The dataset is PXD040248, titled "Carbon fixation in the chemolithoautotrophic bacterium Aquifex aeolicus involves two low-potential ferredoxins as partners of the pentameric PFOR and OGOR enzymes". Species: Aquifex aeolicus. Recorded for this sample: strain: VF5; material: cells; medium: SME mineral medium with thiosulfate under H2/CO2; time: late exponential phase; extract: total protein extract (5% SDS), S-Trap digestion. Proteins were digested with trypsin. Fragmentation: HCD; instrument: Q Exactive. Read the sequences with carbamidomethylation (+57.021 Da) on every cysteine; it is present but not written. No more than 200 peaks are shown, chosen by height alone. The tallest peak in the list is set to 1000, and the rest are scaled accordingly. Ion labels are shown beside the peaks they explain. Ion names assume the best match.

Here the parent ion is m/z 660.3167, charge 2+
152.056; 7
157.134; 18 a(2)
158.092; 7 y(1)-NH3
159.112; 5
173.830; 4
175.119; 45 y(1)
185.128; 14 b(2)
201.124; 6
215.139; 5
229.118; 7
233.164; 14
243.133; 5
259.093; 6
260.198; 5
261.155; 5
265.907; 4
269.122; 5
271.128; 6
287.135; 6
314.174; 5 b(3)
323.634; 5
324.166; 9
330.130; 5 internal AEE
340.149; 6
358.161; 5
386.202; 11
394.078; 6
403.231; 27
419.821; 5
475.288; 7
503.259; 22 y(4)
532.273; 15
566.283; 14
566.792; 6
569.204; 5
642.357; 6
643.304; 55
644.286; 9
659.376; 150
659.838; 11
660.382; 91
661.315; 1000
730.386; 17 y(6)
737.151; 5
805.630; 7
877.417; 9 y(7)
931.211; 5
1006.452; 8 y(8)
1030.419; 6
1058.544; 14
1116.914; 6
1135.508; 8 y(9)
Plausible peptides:
* LAEEM(ox)NINVDR (prob. 99%)
Molecular formula: C53H90N16O21S; Precursor mass error: +0.1 ppm; Explained intensity: 9%; Bond coverage: 6 of 10; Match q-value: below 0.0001